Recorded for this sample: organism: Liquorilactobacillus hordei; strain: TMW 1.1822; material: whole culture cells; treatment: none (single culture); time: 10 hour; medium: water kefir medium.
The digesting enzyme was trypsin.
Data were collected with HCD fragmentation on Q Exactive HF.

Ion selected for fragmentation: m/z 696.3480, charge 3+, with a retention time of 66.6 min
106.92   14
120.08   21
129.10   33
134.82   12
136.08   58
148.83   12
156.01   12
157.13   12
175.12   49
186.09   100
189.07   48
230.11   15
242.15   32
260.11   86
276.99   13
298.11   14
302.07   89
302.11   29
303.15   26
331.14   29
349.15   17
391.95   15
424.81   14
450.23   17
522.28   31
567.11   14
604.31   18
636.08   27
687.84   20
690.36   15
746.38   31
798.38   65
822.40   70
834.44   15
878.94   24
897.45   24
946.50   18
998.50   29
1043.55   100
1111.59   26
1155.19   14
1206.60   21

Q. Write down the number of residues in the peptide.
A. Its length is 21 residues.

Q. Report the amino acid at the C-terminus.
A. Arginine (R).

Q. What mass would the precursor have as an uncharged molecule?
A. Multiplying (m/z − 1.00728) by 3 gives a neutral mass of 2086.022 Da.

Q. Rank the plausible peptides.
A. MGAAISSSDGVITVGHSDNLR (90%)

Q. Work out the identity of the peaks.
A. y1 = 175.12, b2 = 189.07, b3 = 260.11, a4 = 303.15, b4 = 331.14, y5 = 604.31, y7 = 798.38, y16^2 = 822.40, y17^2 = 878.94, y8 = 897.45, y9 = 998.50, y10 = 1111.59

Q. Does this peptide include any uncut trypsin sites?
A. It has none.

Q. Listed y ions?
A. y1, y5, y7, y8, y9, y10, y16 and y17.

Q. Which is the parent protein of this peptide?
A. UDP-N-acetylglucosamine 1-carboxyvinyltransferase (murA, A0A3S6QMN6, Liquorilactobacillus hordei), residues 343 to 363.

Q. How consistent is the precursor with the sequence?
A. Calculation gives m/z 696.3444, hence an error of +5.2 ppm.